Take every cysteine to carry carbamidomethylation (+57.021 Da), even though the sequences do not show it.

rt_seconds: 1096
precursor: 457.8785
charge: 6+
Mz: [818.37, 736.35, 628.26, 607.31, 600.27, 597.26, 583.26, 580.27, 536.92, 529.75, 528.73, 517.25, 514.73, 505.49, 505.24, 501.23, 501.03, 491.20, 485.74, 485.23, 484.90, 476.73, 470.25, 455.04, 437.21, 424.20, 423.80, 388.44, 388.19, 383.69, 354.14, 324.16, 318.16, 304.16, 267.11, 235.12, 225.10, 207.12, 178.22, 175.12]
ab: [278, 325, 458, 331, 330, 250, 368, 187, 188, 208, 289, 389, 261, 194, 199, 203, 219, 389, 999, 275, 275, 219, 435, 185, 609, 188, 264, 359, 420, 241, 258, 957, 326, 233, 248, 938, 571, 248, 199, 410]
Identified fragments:
y1 +R	175.12
y4 +GTH	470.25
y5 +H	607.31
y5++	304.16
y6 +E	736.35
y7++ +H	437.21
y8++ +P	485.74
y8+++	324.16
y12+++	484.90
y13+++ +P	517.25
b2 +SH	225.10
b3 +E	354.14
b4 +H	491.20
b5 +H	628.26
b9++	528.73
b10++ +H	597.26
b14++	818.37
y8-H2O++	476.73
a5	600.27
p-NH3^6	455.04
internal HP-CO	207.12
internal HP	235.12
internal HE	267.11
internal PHAHH	580.27
y12+++ isotope	485.23
Possible peptides: {"SHEHHPHGHHPHAHHPHEHGTHR": "99%"}
Modified residues: none; Monoisotopic mass: 2741.2218 Da; Error: +2.0 ppm; Intensity explained: 72%; Bonds covered: 14 of 22; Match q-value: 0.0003

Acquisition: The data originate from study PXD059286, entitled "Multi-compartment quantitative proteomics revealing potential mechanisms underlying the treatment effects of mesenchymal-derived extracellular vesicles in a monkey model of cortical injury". The sample comes from Macaca mulatta. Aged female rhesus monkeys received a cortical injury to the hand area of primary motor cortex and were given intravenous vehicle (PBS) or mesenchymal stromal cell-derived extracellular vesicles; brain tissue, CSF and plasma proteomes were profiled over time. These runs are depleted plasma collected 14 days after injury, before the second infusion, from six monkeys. Experimental condition: material: depleted plasma; health: cortical injury of primary motor cortex; time: 14 days after injury (before second infusion). Protease for the digest: trypsin. The mass spectrometer used was Orbitrap Fusion Lumos, with HCD as the fragmentation method.